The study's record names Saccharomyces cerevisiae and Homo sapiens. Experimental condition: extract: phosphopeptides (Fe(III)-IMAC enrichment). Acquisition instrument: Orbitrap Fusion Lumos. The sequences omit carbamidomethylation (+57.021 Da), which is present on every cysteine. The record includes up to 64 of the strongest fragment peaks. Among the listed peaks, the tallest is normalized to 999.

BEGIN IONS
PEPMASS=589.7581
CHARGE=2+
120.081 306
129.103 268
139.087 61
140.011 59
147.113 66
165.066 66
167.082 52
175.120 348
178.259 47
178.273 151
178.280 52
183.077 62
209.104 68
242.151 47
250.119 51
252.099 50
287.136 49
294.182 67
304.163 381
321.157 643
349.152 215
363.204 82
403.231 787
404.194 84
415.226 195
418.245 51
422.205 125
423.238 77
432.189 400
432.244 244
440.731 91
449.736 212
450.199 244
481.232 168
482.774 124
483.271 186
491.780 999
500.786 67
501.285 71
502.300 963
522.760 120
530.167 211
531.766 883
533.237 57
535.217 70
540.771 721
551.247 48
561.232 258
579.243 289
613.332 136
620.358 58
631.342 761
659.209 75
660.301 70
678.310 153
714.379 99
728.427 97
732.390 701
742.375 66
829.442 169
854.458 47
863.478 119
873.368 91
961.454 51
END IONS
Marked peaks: -
Sequence: not identified